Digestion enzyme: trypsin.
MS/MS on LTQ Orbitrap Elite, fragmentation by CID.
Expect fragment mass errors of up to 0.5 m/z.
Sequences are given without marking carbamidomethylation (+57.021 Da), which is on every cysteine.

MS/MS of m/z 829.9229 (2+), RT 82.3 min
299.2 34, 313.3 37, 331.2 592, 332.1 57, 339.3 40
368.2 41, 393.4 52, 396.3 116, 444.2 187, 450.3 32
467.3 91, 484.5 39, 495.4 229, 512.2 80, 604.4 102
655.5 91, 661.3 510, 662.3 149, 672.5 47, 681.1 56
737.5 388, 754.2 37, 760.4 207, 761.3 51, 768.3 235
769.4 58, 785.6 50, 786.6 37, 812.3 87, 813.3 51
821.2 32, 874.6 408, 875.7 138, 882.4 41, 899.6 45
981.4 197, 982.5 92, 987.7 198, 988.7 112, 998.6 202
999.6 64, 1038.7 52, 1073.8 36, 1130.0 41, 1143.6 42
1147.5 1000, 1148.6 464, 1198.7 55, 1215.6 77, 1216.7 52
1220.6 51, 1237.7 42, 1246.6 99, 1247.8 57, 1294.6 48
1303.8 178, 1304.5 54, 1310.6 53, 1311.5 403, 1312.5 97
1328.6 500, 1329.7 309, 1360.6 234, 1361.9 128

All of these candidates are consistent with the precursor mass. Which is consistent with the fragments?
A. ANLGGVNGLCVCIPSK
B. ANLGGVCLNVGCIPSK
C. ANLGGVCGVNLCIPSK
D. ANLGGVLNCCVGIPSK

Option B, ANLGGVCLNVGCIPSK. Matched b and y ion counts: 13 for A, 21 for B, 15 for C and 14 for D.

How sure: 0.99
Annotation: b3 299.2, y3-H2O 313.3, y3 331.2, b5-NH3 396.3, y4 444.2, b6-NH3 495.4, b6 512.2, y5 604.4, y6 661.3, y6 M+1 662.3, y14^2 737.5, y7 760.4, y7 M+1 761.3, b8-NH3 768.3, b8-NH3 M+1 769.4, y8 874.6, y8 M+1 875.7, b9-NH3 882.4, b9 899.6, b10-NH3 981.4, b10-NH3 M+1 982.5, y9 987.7, y9 M+1 988.7, b10 998.6, b10 M+1 999.6, y10 1147.5, y10 M+1 1148.6, b12 1215.6, b12 M+1 1216.7, y11 1246.6, y11 M+1 1247.8, y12 1303.8, b13-H2O 1310.6, b13 1328.6, b13 M+1 1329.7, y13 1360.6